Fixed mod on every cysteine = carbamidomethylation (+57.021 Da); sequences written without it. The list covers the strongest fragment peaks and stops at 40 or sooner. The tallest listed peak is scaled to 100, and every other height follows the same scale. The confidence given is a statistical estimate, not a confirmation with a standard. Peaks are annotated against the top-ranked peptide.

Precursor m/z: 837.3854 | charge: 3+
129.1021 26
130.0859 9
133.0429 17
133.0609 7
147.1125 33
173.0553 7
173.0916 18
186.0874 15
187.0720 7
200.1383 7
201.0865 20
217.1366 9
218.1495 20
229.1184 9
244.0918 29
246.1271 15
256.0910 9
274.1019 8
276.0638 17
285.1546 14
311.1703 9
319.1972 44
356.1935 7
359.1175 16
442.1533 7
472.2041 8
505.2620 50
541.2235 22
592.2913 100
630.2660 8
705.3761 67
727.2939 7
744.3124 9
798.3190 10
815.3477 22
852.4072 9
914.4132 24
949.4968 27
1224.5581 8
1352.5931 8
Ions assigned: 129.10 -> y1-H2O, 130.09 -> y1-NH3, 133.04 -> C(cam) immonium, 147.11 -> y1, 173.06 -> int(DG), 173.09 -> a2, 186.09 -> int(AN), 187.07 -> int(EG), 200.14 -> y2-H2O, 201.09 -> b2, 218.15 -> y2, 229.12 -> int(LD), 244.09 -> int(DGA), 256.09 -> int(EGS-H2O), 274.10 -> int(EGS), 276.06 -> int(DC), 285.15 -> int(VAN), 319.20 -> y3, 356.19 -> int(VANA), 359.12 -> int(DGAD), 442.15 -> b5-H2O, 505.26 -> y5, 541.22 -> b6-H2O, 592.29 -> y6, 630.27 -> b7, 705.38 -> y7, 727.29 -> b8-NH3, 744.31 -> b8, 798.32 -> b9-NH3, 815.35 -> b9, 852.41 -> y8, 914.41 -> b10
Proposed peptide: AEGSDVANAVLDGADCIM[Oxidation]LSGETAK
How sure: high
Formula: C101H168N28O42S2 | Precursor error: +1.2 ppm | Bond coverage: 12 of 24 | Measured neutral mass: 2509.134 Da

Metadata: Species: Homo sapiens. Experimental condition: strain: HUVEC (primary human umbilical vein endothelial cells); material: endothelial cells; extract: cytoplasmic protein fraction; treatment: untreated control; method: Q Exactive, data-dependent acquisition, label-free. The spectra were recorded with HCD fragmentation.